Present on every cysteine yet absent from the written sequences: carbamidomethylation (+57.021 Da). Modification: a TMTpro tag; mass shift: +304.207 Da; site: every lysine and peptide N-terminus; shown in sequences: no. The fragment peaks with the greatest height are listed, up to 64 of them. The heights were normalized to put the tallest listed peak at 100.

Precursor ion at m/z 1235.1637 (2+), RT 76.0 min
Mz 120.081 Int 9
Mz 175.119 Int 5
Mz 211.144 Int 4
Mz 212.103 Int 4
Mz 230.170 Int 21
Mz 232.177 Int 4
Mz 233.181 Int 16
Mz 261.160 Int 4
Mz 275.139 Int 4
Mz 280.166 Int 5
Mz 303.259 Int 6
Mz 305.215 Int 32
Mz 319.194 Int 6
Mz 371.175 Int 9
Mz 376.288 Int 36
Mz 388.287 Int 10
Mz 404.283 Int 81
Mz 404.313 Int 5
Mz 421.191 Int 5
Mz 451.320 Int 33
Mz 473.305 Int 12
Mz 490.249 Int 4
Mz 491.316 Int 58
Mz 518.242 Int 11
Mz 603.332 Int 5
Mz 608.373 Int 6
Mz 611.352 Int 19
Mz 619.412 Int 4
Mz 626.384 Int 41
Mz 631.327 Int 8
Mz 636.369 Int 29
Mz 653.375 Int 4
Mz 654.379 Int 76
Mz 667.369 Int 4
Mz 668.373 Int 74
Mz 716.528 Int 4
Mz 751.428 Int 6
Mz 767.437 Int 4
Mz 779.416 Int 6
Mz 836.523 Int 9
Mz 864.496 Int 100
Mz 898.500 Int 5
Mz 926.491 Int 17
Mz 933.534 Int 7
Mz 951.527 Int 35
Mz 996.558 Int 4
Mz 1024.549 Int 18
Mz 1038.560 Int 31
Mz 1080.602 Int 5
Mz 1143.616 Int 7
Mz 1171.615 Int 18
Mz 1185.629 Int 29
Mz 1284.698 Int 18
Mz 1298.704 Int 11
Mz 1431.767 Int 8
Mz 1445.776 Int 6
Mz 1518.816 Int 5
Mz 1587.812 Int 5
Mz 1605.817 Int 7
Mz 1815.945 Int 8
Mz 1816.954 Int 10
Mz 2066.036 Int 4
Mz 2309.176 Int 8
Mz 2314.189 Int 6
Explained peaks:
  451.320 y1 +K
  611.352 y2 +C
  668.373 y3 +G
  767.437 y4 +V
  864.496 y5 +P
  951.527 y6 +S
  1038.560 y7 +S
  1185.629 y8 +F
  1298.704 y9 +I
  1445.776 y10 +F
  1815.945 y13 +PLC
  2066.036 y15 +SY
  404.283 b1 +V
  491.316 b2 +S
  654.379 b3 +Y
  751.428 b4 +P
  1024.549 b6 +LC
  1171.615 b7 +F
  1284.698 b8 +I
  1431.767 b9 +F
  1605.817 b11 +SS
  473.305 b2-H2O
  636.369 b3-H2O
  1587.812 b11-H2O
  376.288 a1
  626.384 a3
  996.558 a6
  1143.616 a7
  211.144 PL internal
  261.160 FI internal
  371.175 PLC internal
  421.191 LCF internal
  518.242 PLCF internal
  631.327 PLCFI internal
  120.081 imm F
  305.215 tag ion
  1816.954 y13 13C
Assignment: VSYPLCFIFSSPVGCK, high
PTMs: only the fixed ones
Formula: C102[13C]14H179N21[15N]4O29S2
Calculated monoisotopic mass: 2468.3093 Da
Precursor mass error: +1.4 ppm
Cleavages seen: 14 of 15
Measured neutral mass: 2468.313 Da

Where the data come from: Sample: Homo sapiens. Experimental condition: material: cells; health: childhood B cell precursor acute lymphoblastic leukemia; extract: soluble protein after heat treatment; fraction: 55. Protein digestion was performed with trypsin. Fragmentation by HCD; spectra measured on Q Exactive HF.